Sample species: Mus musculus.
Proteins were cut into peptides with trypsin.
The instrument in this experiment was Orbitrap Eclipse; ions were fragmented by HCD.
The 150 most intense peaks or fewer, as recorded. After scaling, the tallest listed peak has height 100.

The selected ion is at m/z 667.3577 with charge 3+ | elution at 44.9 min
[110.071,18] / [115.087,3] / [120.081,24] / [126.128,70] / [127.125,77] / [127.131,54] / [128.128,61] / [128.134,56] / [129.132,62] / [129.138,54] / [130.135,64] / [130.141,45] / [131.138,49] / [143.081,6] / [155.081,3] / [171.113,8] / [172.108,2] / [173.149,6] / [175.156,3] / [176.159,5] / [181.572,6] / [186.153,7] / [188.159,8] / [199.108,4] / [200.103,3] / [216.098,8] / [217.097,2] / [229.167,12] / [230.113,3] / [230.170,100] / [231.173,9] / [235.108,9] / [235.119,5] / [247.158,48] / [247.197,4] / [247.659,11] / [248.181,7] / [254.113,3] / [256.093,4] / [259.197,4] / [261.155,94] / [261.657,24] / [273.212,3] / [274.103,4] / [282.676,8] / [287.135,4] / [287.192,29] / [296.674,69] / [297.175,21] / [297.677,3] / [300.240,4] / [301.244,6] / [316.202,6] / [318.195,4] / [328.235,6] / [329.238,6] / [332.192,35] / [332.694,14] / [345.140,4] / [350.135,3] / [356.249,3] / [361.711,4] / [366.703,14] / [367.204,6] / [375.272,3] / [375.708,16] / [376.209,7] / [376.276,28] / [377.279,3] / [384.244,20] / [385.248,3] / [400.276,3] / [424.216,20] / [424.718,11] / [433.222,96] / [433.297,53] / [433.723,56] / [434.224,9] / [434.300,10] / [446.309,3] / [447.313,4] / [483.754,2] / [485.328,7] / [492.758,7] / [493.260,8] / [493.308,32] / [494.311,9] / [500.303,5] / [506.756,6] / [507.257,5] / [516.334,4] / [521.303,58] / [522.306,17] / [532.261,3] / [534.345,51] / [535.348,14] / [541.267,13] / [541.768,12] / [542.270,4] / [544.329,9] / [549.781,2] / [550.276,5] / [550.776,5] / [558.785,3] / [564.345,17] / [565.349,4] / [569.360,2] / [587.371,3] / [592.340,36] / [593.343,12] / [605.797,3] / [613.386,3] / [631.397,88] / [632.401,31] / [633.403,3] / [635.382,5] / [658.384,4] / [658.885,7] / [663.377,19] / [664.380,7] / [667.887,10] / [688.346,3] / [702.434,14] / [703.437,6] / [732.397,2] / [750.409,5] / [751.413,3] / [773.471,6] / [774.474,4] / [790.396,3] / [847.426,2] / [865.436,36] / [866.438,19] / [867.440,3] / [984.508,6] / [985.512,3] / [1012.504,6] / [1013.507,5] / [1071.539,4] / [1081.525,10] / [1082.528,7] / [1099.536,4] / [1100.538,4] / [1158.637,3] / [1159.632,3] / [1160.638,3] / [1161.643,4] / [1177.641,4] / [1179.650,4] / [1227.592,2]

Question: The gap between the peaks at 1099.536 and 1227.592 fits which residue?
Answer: That is a gap of 128.056, so it matches glutamine (Q) (residue mass 128.059).

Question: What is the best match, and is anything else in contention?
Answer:
* (+229.16)-GPHAASDFSQAAPTGK(+229.16) (99%)

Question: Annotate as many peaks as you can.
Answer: immonium H 110.071; internal-AA-CO 115.087; immonium F 120.081; reporter ion 126.128; reporter ion 127.125; reporter ion 127.131; reporter ion 128.128; reporter ion 128.134; reporter ion 129.132; reporter ion 129.138; reporter ion 130.135; reporter ion 130.141; reporter ion 131.138; internal-AA 143.081; internal-PT-CO 171.113; internal-QA-CO 172.108; internal-PT 199.108; internal-QA 200.103; internal-SQ 216.098; internal-FS-H2O 217.097; internal-AAS 230.113; cleaved tag 230.170; cleaved tag isotope 231.173; internal-FS 235.108; internal-PH 235.119; internal-ASD-H2O 256.093; a1+ 259.197; b3++ 261.155; b3++ isotope 261.657; internal-ASD 274.103; internal-SQA 287.135; b1+ 287.192; b4++ 296.674; b4++ isotope 297.175; b4++ 2nd isotope 297.677; y4++ 316.202; b5++ 332.192; b5++ isotope 332.694; internal-AASD 345.140; internal-SDF 350.135; a2+ 356.249; b6-H2O++ 366.703; b6-H2O++ isotope 367.204; b6++ 375.708; b6++ isotope 376.209; y1+ 376.276; y1+ isotope 377.279; b2+ 384.244; b2+ isotope 385.248; b7-H2O++ 424.216; b7-H2O++ isotope 424.718; b7++ 433.222; y2+ 433.297; b7++ isotope 433.723; b7++ 2nd isotope 434.224; y2+ isotope 434.300; a3+ 493.308; a3+ isotope 494.311; b8++ 506.756; b8++ isotope 507.257; y3-H2O+ 516.334; b3+ 521.303; b3+ isotope 522.306; y3+ 534.345; y3+ isotope 535.348; b9-H2O++ 541.267; b9-H2O++ isotope 541.768; b9-H2O++ 2nd isotope 542.270; b9++ 550.276; b9++ isotope 550.776; a4+ 564.345; a4+ isotope 565.349; b4+ 592.340; b4+ isotope 593.343; y4-H2O+ 613.386; y4+ 631.397; y4+ isotope 632.401; y4+ 2nd isotope 633.403; a5+ 635.382; b5+ 663.377; b5+ isotope 664.380; y5+ 702.434; y5+ isotope 703.437; b6-H2O+ 732.397; b6+ 750.409; b6+ isotope 751.413; y6+ 773.471; y6+ isotope 774.474; b7-H2O+ 847.426; b7+ 865.436; b7+ isotope 866.438; b7+ 2nd isotope 867.440; a8+ 984.508; a8+ isotope 985.512; b8+ 1012.504; b8+ isotope 1013.507; a9+ 1071.539; b9-H2O+ 1081.525; b9-H2O+ isotope 1082.528; b9+ 1099.536; b9+ isotope 1100.538; b10+ 1227.592

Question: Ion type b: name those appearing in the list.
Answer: b1, b2, b3, b4, b5, b6, b7, b8, b9 and b10.

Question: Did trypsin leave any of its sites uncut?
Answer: Count: 0.